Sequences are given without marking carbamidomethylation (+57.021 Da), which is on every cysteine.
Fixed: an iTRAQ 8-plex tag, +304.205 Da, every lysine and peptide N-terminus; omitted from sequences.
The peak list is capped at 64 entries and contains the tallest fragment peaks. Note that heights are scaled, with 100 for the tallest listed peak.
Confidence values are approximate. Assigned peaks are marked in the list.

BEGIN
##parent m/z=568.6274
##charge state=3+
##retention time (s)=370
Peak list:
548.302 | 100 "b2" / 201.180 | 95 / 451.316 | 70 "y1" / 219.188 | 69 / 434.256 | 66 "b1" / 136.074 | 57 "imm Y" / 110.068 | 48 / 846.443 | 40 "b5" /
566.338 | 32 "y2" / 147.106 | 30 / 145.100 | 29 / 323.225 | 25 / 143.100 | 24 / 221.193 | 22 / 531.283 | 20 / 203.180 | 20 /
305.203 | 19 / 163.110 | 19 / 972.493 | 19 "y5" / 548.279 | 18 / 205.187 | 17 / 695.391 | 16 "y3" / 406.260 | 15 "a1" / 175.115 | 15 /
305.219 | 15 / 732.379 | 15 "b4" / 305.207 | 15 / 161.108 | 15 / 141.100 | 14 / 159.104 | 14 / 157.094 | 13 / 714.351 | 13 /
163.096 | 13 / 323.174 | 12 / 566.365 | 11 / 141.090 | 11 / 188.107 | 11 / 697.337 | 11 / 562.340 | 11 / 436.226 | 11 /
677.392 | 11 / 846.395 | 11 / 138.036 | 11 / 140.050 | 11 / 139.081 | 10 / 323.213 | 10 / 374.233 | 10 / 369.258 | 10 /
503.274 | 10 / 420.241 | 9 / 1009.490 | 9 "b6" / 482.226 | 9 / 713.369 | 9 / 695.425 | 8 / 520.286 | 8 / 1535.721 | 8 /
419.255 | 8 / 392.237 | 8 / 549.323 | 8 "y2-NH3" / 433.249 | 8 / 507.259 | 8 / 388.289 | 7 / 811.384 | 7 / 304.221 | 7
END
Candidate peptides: {"ENPSNYEDK": 0.99}
Molecular formula: C59[13C]14H114N18[15N]2O26 | Precursor error: -1.2 ppm | Matched intensity: 34% | Bond coverage: 7 of 8 | Order not fixed by the main ion series: P3-S4

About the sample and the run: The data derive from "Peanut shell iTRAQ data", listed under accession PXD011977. The sample derives from Arachis hypogaea. Experimental condition: run type: fraction series; material: shell; extract: high-pH reversed-phase peptide fraction; itraq channels: mixed treatment conditions. The enzyme used for digestion was trypsin. The peptides were measured on TripleTOF 5600.